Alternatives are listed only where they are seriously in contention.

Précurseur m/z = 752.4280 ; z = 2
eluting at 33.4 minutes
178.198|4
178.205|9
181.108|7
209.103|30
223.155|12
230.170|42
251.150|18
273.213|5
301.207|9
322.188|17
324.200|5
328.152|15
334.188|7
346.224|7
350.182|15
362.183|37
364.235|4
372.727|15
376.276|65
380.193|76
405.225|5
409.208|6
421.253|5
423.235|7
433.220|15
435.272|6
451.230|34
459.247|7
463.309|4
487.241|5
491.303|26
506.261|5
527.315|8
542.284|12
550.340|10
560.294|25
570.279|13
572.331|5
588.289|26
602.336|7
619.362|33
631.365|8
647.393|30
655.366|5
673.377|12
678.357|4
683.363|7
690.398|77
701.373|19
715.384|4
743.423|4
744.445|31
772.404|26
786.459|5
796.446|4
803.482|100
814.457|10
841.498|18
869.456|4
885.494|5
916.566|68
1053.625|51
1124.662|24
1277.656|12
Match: ELHAHLLAQDK[+229.1629]
Posterior probability: 0.99
Next best: n/a
Elemental formula: C64[13C]4H111N18[15N]O19
Theoretical neutral mass: 1502.8408 Da
Error: +0.4 ppm
Explained intensity: 77%
Cleavages seen: 9 of 10
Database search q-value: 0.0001
Organism: Mus musculus
Precursor neutral mass: 1502.841 Da
Peaks accounted for: 181.108 [internal HA-CO] | 209.103 [internal HA] | 223.155 [internal LH-CO] | 230.170 [intact tag] | 251.150 [internal LH] | 322.188 [internal LHA] | 362.183 [b3-H2O] | 364.235 [internal HLL] | 376.276 [y1] | 380.193 [b3] | 423.235 [a4] | 433.220 [b4-H2O] | 435.272 [internal AHLL] | 451.230 [b4] | 459.247 [internal LHAH] | 491.303 [y2] | 527.315 [y7(2+)] | 560.294 [a5] | 570.279 [b5-H2O] | 588.289 [b5] | 602.336 [y3-NH3] | 619.362 [y3] | 631.365 [y9(2+)] | 673.377 [y4-NH3] | 683.363 [b6-H2O] | 690.398 [y4] | 701.373 [b6] | 743.423 [parent-H2O(2+)] | 786.459 [y5-NH3] | 796.446 [b7-H2O] | 803.482 [y5] | 814.457 [b7] | 885.494 [b8] | 916.566 [y6] | 1053.625 [y7] | 1124.662 [y8]

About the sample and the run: Taxon: Mus musculus. Recorded for this sample: run type: fraction series; material: liver; genotype: Hlcs floxed; time: 24 h fasted; tmt mix: eGFP-injected control and iCre-injected Hlcs liver knockout; fraction: 18. The digesting enzyme was trypsin. Tandem mass spectra were obtained on Orbitrap Fusion Lumos by means of HCD fragmentation.